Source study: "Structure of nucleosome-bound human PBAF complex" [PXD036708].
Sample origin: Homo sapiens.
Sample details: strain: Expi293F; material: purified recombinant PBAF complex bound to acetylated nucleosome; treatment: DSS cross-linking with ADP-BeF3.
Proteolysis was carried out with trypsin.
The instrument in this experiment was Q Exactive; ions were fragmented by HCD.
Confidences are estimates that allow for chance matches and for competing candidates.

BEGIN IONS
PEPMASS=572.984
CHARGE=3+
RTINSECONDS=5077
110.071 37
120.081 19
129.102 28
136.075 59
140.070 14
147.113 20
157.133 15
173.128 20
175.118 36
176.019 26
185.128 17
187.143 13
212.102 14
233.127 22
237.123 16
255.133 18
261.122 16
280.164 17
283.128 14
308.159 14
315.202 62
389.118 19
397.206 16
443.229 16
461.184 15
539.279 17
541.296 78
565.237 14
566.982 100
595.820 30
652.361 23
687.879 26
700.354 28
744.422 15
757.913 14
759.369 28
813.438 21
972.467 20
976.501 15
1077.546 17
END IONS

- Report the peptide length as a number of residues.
  Its length is 14 residues.

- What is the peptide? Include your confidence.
  QTIALITYLMEHKR [confident]

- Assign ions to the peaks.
  Imm-H: 110.071
Imm-Y: 136.075
IA-28 internal: 157.133
y1: 175.118
IA internal: 185.128
b2-18: 212.102
a3: 315.202
b4-17: 397.206
y8^2: 539.279
precursor-18^3: 566.982
y9^2: 595.820
y10^2: 652.361
y11^2: 687.879
y5: 700.354
y12^2: 744.422
y6: 813.438
y7: 976.501
y8: 1077.546

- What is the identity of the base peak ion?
  The ion observed at m/z 566.982 is precursor-18^3. It represents the whole peptide after loss of water.

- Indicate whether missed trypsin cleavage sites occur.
  1 left uncut: after K13.

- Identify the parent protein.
  SWI/SNF-related matrix-associated actin-dependent regulator of chromatin subfamily A member 2 (SMARCA2, P51531), residues 758 to 771; the same sequence is also encoded elsewhere (other genes: 1).